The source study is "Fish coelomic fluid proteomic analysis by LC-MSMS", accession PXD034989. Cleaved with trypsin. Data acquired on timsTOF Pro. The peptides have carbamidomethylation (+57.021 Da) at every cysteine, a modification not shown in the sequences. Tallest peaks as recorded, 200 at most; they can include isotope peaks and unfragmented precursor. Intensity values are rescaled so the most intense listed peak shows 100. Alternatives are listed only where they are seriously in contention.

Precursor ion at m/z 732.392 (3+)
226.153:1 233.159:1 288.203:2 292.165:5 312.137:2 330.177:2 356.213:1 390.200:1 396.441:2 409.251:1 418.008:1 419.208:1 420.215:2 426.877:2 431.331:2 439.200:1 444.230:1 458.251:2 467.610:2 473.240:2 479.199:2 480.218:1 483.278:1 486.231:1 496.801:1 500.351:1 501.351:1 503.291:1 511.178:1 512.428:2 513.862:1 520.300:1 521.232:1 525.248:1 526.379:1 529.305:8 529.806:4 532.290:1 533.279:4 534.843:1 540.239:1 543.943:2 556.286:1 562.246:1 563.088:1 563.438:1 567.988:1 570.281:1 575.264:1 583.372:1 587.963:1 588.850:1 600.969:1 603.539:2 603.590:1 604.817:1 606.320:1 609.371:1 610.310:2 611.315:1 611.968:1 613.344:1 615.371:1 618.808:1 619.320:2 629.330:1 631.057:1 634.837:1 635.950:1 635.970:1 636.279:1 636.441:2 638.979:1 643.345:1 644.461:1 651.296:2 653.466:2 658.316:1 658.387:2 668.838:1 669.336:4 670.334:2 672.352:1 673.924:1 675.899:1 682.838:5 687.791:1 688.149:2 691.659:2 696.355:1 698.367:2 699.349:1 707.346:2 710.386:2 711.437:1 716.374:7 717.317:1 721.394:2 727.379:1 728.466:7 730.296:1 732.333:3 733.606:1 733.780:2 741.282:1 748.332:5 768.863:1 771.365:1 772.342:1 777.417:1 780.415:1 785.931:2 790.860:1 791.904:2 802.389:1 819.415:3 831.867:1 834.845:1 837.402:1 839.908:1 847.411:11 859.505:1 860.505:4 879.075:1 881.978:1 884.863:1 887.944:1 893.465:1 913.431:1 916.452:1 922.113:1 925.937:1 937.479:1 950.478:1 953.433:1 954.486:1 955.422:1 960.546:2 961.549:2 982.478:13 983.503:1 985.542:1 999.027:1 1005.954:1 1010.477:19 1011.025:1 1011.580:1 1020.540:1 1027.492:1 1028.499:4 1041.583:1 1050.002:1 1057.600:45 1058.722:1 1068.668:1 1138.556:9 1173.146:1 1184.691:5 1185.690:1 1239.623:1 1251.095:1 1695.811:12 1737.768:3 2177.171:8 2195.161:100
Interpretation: RFDLPSMYKPTMLDLVLR, near certain
PTMs: none
Chemical formula: C100H163N25O26S2
Monoisotopic mass: 2194.1643 Da
Matched intensity: 56%
Backbone bonds with an ion: 14 of 17
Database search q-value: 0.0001
Order taken from the database: R1-D3, L15-V16
Interpreted peaks: 288.203 is y2 | 419.208 is b3 | 473.240 is internal FDLP | 500.351 is y4 | 520.300 is y9-H2O^2+ | 529.305 is y9^2+ | 529.806 is y9^2+ M+1 | 532.290 is b4 | 615.371 is y5 | 629.330 is b5 | 668.838 is b11^2+ | 698.367 is b6-H2O | 699.349 is b6-NH3 | 711.437 is y6-NH3 | 716.374 is b6 | 728.466 is y6 | 819.415 is a7 | 839.908 is b14-NH3^2+ | 847.411 is b7 | 859.505 is y7 | 937.479 is y16-H2O^2+ | 954.486 is b16^2+ | 960.546 is y8 | 961.549 is y8 M+1 | 982.478 is a8 | 1010.477 is b8 | 1011.025 is b17^2+ | 1057.600 is y9 | 1138.556 is b9 | 1695.811 is b14 | 2195.161 is p